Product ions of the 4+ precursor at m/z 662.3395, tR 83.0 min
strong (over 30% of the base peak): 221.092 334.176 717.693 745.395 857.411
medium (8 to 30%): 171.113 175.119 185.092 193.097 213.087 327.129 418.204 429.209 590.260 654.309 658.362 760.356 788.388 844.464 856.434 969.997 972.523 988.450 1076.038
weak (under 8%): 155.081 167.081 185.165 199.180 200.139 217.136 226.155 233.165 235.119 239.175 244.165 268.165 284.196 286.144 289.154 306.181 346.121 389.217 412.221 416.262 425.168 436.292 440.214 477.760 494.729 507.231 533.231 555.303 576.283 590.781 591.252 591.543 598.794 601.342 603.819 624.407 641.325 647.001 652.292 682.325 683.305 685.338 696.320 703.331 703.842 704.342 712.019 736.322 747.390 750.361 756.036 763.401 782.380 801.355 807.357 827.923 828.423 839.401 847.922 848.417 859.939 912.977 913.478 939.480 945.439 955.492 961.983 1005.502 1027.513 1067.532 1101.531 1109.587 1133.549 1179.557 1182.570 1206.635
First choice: LGLPDPDNIGERYPHQVSGGQLQR
Assignment confidence: 0.99
Also possible: none
Mods: none; Elemental formula: C114H180N36O37; Calculated mass: 2645.3310 Da; Error: -0.8 ppm; Cleavages seen: 19 of 23; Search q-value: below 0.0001; Organism: Ruegeria pomeroyi; Measured neutral mass: 2645.329 Da; Residues the ladder does not order: L1-G2, R12-Y13, G20-Q21, L22-Q23
Ions assigned: y1 at 175.119 | y3 at 416.262 | y5 at 601.342 | y6 at 658.362 | y7 at 745.395 | y8 at 844.464 | y9 at 972.523 | y10 at 1109.587 | y11 at 1206.635 | y11^2+ at 603.819 | y13^2+ at 763.401 | y14^2+ at 827.923 | y15^2+ at 856.434 | y16^2+ at 912.977 | y17^2+ at 969.997 | y17^3+ at 647.001 | y18^2+ at 1027.513 | y18^3+ at 685.338 | y19^2+ at 1076.038 | y19^3+ at 717.693 | y20^2+ at 1133.549 | y20^3+ at 756.036 | y21^3+ at 788.388 | y21^4+ at 591.543 | b2 at 171.113 | b3 at 284.196 | y9-NH3 at 955.492 | y9-H2O^2+ at 477.760 | y15-NH3^2+ at 847.922 | y19-NH3^2+ at 1067.532 | internal GLP at 268.165 | internal PDN at 327.129 | internal PDPD at 425.168 | internal PDNI at 440.214 | internal PDPDNI at 652.292 | y14^2+ M+1 at 828.423 | y15-NH3^2+ M+1 at 848.417 | y16^2+ M+1 at 913.478
Likely also present: GYIMPGLGDAGDR, charge 2, m/z 661.31; its peaks: b2 at 221.092 | b3 at 334.176 | y4 at 418.204 | y5 at 533.231 | y8 at 760.356 | y9 at 857.411 | y10 at 988.450 | y11 at 1101.531

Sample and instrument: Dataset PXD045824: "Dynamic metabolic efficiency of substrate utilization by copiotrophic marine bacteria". The study covers Alteromonas macleodii and Ruegeria pomeroyi DSS-3. Two copiotrophic marine bacteria, Ruegeria pomeroyi DSS-3 and Alteromonas macleodii MIT1002, were grown in batch culture on glucose, acetate, or both at equal carbon equivalents. Growth, uptake, respiration and gene and protein expression were followed through the growth cycle to understand determinants of bacterial growth and carbon use efficiency. Proteomes of biological triplicates were measured by label-free LC-MS/MS. The sample: strain: DSS-3; material: cells; medium: glucose + acetate. The proteins had been digested by trypsin. Measured on Orbitrap Fusion.